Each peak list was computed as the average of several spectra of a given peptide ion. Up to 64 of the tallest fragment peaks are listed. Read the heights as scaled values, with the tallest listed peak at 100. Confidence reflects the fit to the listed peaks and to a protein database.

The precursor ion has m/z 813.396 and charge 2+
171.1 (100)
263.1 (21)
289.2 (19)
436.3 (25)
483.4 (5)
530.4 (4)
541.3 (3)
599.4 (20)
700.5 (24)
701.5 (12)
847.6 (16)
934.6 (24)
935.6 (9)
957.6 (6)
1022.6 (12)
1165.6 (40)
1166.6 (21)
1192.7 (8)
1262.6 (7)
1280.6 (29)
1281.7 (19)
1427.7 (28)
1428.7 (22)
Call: VVFDSGSSFTYFAAK
How sure: 0.99
Next best: nothing close
Modifications: none | Elemental formula: C77H108N16O23 | Bond coverage: 9 of 14 | Order taken from the database: S5-S7, A13-K15
Interpreted peaks: 171.1 a2, 1165.6 y11, 1280.6 y12, 1427.7 y13, 436.3 y4, 934.6 y8, 700.5 y6, 1428.7 y13 isotope, 1166.6 y11 isotope, 599.4 y5, 1281.7 y12 isotope, 289.2 y3, 847.6 y7, 701.5 y6 isotope, 935.6 y8 isotope, 1262.6 y12-H2O, 530.4 b5-H2O

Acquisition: Sample: Zea mays. Fragmentation used: HCD. Fragment masses are of low resolution, good to about 0.5 m/z.